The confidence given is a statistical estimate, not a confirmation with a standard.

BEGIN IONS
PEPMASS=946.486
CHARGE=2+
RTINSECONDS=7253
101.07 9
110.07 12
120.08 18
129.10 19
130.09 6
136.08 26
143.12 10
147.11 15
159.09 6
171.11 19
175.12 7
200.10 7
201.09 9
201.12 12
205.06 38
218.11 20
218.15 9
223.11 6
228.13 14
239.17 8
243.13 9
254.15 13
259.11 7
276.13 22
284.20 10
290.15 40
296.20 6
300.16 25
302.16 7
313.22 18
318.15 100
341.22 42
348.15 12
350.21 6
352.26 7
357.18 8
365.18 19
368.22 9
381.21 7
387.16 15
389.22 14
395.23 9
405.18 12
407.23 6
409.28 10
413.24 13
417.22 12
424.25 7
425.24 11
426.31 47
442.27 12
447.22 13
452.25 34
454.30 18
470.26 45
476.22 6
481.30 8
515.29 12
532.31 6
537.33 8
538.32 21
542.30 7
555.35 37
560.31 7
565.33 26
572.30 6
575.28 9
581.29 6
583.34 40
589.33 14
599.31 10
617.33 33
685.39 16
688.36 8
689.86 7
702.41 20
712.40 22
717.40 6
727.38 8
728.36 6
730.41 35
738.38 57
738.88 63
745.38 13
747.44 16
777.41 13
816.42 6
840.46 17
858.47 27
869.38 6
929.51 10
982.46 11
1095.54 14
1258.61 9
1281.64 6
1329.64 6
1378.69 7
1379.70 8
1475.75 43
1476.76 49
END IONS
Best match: M(+15.99)GLVPPGTQMEQLLYAK (99%)
Calculated mass: 1890.9583 Da
Explained intensity: 33%
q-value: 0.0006
Protein match: Sideroflexin-2 (Sfxn2, Q925N2)
Taxon: Mus musculus
Labelled peaks: [(318.15, "b3"), (738.88, "y13^2+ isotope"), (738.38, "y13^2+"), (1476.76, "y13 isotope"), (1475.75, "y13"), (290.15, "a3"), (205.06, "b2"), (136.08, "Imm-Y"), (129.10, "y1-18"), (147.11, "y1"), (389.22, "a4"), (254.15, "b3-64"), (201.12, "y2-17"), (417.22, "b4"), (101.07, "Imm-Q"), (218.15, "y2"), (1379.70, "y12 isotope"), (381.21, "y3"), (1378.69, "y12"), (689.86, "y12^2+"), (130.09, "y1-17"), (1281.64, "y11")]

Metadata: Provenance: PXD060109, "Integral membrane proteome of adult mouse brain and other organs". The analysed material came from Mus musculus. Experimental condition: genotype: wild type; material: lung; extract: integral membrane fraction (carbonate-extracted); time: adult. Proteins were proteolysed with trypsin.